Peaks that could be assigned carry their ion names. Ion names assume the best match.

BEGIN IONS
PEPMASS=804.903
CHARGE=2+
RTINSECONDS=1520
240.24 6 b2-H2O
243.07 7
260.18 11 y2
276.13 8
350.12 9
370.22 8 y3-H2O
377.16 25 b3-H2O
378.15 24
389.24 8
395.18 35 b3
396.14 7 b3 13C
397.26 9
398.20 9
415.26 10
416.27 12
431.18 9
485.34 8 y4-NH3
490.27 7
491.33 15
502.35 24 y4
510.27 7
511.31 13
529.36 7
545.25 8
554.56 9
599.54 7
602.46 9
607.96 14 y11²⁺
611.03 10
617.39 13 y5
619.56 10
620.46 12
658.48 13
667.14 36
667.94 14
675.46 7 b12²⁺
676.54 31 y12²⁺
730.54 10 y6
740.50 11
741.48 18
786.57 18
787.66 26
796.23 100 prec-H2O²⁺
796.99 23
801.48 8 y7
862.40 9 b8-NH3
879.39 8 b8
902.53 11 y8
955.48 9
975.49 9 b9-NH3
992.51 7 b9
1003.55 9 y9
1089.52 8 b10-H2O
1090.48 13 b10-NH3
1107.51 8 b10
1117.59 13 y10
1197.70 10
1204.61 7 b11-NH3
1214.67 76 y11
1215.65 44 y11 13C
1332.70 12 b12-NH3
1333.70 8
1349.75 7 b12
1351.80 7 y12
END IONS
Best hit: QEHPNTTAIDNQIK, probability 99%
Formula: C67H109N21O25
Theoretical neutral mass: 1607.7903 Da
Matched intensity: 58%
Cleavages seen: 10 of 13
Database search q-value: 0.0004
Order taken from the database: Q1-E2, N11-Q12, I13-K14

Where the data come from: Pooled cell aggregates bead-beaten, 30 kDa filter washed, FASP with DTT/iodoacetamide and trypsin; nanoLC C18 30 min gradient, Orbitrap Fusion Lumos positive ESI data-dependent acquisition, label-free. The sample: organism: enrichment culture (Acetobacterium wieringae and Comamonas sp.); material: cells; medium: H2/bicarbonate minimal medium; treatment: no isoprene; time: 10 days. The digest was prepared with trypsin. Which instrument and fragmentation? Orbitrap Fusion Lumos and HCD. Low-resolution MS/MS; allow 0.5 m/z on fragment masses.